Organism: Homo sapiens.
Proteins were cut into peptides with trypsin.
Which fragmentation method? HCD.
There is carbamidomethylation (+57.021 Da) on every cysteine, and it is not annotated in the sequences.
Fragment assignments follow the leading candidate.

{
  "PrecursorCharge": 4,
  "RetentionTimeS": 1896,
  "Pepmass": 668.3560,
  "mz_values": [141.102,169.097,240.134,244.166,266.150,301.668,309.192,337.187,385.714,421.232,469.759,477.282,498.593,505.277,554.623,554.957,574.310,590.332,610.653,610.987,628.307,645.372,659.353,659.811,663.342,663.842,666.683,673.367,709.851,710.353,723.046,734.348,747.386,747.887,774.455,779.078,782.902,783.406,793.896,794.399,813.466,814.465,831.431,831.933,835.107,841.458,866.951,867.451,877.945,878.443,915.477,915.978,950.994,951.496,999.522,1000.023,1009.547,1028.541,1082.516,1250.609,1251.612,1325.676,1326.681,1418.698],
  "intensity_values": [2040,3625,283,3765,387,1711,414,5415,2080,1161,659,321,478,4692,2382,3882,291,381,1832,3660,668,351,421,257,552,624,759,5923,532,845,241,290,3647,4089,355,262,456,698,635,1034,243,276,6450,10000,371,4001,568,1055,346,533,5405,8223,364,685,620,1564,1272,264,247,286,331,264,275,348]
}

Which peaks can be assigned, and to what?
ion	m/z
y16++ 13C	831.93
y18++ 13C	915.98
y16++	831.43
b8	673.37
b4	337.19
y18++	915.48
b6	505.28
y14++ 13C	747.89
b10	841.46
y16+++ 13C	554.96
y2	244.17
y18+++ 13C	610.99
y14++	747.39
b2	169.10
y16+++	554.62
a2	141.10
y18+++	610.65
b12	1009.55
y17++ 13C	867.45
y20+++	666.68
y15++ 13C	783.41
y19++ 13C	951.50
y12++ 13C	663.84
y20++	999.52
y17++	866.95
y12++	663.34
y14+++	498.59
y15++	782.90
a4	309.19
b3	266.15
y19++	950.99
a8	645.37
a6	477.28
int(APA)	240.13
y12 13C	1326.68
y9	1028.54
y12	1325.68
a10	813.47

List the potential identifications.
PAPAPAPAPAPAPAPAPEAPKEPAFDPK 99%

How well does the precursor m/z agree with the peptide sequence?
The deviation from the calculated m/z of 668.3536 is +3.6 ppm.

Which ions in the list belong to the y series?
y2, y9, y12, y14, y15, y16, y17, y18, y19 and y20.

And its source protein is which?
Myosin light chain 4 (MYL4, P12829), residues 15 to 42.

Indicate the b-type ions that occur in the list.
b2, b3, b4, b6, b8, b10 and b12.